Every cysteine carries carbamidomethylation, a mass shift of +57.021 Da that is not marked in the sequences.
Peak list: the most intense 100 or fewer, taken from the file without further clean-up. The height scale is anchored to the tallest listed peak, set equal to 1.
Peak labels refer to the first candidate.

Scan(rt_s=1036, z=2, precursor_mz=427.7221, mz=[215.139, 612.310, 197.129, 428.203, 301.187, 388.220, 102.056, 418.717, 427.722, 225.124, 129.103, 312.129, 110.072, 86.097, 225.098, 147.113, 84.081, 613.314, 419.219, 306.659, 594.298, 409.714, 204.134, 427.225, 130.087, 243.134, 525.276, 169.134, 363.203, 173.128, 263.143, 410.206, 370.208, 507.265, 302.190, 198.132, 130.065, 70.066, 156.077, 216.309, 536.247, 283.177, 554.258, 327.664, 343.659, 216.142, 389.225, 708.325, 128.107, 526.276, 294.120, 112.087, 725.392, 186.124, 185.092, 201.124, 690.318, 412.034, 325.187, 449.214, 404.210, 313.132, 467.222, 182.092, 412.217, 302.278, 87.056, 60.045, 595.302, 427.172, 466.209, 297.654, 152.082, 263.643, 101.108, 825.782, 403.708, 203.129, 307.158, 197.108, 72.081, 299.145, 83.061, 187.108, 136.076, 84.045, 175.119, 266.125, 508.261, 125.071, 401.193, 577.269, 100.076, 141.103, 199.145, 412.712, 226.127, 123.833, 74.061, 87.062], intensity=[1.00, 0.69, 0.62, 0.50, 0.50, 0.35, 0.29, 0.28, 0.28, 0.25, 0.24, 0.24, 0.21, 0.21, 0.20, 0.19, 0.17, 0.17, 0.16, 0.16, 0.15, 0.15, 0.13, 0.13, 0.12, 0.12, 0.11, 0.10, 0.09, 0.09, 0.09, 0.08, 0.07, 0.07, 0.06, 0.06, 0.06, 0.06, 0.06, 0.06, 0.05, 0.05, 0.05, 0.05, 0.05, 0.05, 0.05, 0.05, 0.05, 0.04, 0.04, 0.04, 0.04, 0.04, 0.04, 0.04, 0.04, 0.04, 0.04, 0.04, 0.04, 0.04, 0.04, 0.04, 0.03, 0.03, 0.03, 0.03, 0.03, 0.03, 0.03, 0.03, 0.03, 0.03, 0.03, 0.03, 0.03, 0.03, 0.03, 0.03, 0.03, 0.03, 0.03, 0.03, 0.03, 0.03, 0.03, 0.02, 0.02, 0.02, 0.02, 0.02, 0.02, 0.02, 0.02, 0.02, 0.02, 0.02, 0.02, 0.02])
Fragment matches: imm S 60.05, imm P 70.07, imm K-NH3 84.08, imm L/I 86.10, imm K 101.11, a1+ 102.06, imm H 110.07, y1-H2O+ 129.10, y1-NH3+ 130.09, y1+ 147.11, internal LS-CO 173.13, internal SP 185.09, y2-H2O+ 186.12, y2-NH3+ 187.11, internal LS 201.12, y2+ 204.13, a2+ 215.14, a2+ isotope 216.14, internal SH 225.10, b2-H2O+ 225.12, b2-H2O+ isotope 226.13, b2+ 243.13, y5++ 263.14, y5++ isotope 263.64, y3-H2O+ 283.18, internal SHS-H2O 294.12, y6-H2O++ 297.65, y3+ 301.19, y3+ isotope 302.19, y6++ 306.66, y6++ isotope 307.16, internal SHS 312.13, internal SHS isotope 313.13, y7++ 363.20, y4-H2O+ 370.21, y4+ 388.22, y4+ isotope 389.23, p-H2O++ 418.72, p-H2O++ isotope 419.22, p++ 427.72, b4-H2O+ 449.21, b4+ 467.22, y5-H2O+ 507.27, y5+ 525.28, y5+ isotope 526.28, b5-H2O+ 536.25, b5+ 554.26, y6-H2O+ 594.30, y6-H2O+ isotope 595.30, y6+ 612.31, y6+ isotope 613.31, b7-H2O+ 690.32, b7+ 708.33, y7+ 725.39
Best match: (+42.01)-SLSHSPGK
Posterior probability: 0.90
Formula: C36H59N11O13
Monoisotopic mass: 853.4294 Da
Mass error: +0.3 ppm
Share of listed intensity explained: 73%
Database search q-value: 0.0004
Precursor neutral mass: 853.430 Da
Order not fixed by the main ion series: none

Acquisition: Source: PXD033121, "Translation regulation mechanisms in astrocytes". Sample from Mus musculus. enzyme=trypsin. Fragmentation: HCD; instrument: Q Exactive HF.